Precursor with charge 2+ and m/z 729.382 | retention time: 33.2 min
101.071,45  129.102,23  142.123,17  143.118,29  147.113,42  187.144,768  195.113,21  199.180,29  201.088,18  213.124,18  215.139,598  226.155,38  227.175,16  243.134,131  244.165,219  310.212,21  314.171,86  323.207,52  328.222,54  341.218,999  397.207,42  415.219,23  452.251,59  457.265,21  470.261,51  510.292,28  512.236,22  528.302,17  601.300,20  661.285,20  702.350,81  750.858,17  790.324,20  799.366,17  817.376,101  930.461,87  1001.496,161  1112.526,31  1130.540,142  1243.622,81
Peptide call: TLIEALDTMEPPK
Confidence: secure, 99%
Mods: none | Molecular formula: C64H108N14O22S | Calculated mass: 1456.7483 Da | Bonds covered: 11 of 12 | Protein: Elongation factor 1-alpha (PF3D7_1357000, Q8I0P6) | Location: 213-225 | Residues whose order the peaks leave open: T1-L2
Peaks accounted for: 129.102 (y1-H2O), 147.113 (y1), 187.144 (a2), 195.113 (int(PP)), 199.180 (int(LI-CO)), 201.088 (int(EA)), 215.139 (b2), 226.155 (y2-H2O), 227.175 (int(LI)), 243.134 (int(IE)), 244.165 (y2), 310.212 (b3-H2O), 314.171 (int(IEA)), 323.207 (y3-H2O), 328.222 (b3), 341.218 (y3), 452.251 (y4-H2O), 457.265 (b4), 470.261 (y4), 510.292 (b5-H2O), 528.302 (b5), 601.300 (y5), 702.350 (y6), 799.366 (y7-H2O), 817.376 (y7), 930.461 (y8), 1001.496 (y9), 1112.526 (y10-H2O), 1130.540 (y10), 1243.622 (y11)

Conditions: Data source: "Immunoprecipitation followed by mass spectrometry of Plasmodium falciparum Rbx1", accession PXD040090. Biological source: Plasmodium falciparum 3D7. Sample details: genotype: episomal PfRbx1-myc expression; treatment: Myc-Trap immunoprecipitation; extract: anti-Myc immunoprecipitate eluate. The digestion used trypsin. MS instrument: Q Exactive HF | fragmentation: HCD.